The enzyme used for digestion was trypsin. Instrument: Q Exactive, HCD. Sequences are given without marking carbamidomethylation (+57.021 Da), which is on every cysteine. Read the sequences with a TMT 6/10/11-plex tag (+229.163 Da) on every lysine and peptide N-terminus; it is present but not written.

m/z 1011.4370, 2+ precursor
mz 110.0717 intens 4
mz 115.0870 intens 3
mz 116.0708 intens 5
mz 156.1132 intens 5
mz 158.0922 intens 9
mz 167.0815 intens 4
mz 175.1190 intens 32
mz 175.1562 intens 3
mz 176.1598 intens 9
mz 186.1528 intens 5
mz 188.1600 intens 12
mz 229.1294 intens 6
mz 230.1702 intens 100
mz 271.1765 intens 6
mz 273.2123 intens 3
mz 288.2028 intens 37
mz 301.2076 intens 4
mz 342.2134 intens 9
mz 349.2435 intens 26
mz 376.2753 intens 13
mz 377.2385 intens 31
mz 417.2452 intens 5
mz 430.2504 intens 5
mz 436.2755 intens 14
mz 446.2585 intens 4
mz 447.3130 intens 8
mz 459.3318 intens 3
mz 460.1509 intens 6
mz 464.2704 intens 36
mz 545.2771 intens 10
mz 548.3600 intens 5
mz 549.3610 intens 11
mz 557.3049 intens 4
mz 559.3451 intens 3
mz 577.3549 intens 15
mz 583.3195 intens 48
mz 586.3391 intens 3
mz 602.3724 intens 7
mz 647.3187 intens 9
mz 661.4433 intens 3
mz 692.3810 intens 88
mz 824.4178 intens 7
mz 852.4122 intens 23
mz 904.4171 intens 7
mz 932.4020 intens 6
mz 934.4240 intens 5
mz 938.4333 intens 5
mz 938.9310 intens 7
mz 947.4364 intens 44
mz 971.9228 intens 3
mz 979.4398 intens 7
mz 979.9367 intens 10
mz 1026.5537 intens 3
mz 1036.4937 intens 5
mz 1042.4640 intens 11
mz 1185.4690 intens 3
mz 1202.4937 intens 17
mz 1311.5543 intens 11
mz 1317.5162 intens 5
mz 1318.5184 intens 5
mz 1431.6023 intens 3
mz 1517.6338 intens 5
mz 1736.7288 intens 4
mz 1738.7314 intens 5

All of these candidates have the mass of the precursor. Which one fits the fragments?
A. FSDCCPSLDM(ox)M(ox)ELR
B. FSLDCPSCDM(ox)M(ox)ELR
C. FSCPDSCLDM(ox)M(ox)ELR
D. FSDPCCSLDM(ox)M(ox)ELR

B

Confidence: confident, 99%
Fragment annotation: 158.0922 -> y1-NH3, 175.1190 -> y1, 230.1702 -> intact tag, 271.1765 -> y2-NH3, 288.2028 -> y2, 349.2435 -> a1, 377.2385 -> b1, 417.2452 -> y3, 436.2755 -> a2, 446.2585 -> b2-H2O, 460.1509 -> int DCPS, 464.2704 -> b2, 549.3610 -> a3, 559.3451 -> b3-H2O, 577.3549 -> b3, 647.3187 -> y5-CH4SO, 692.3810 -> b4, 824.4178 -> a5, 852.4122 -> b5, 979.4398 -> prec-CH4SO^2, 979.9367 -> prec-CH4SO^2 M+1, 1036.4937 -> b7, 1311.5543 -> b9
Probable co-eluting peptide: AEDEEEINAELTAK, 2+, precursor 1010.53. Ions: 376.2753 -> y1, 430.2504 -> b2, 447.3130 -> y2, 545.2771 -> b3, 548.3600 -> y3, 661.4433 -> y4, 932.4020 -> b6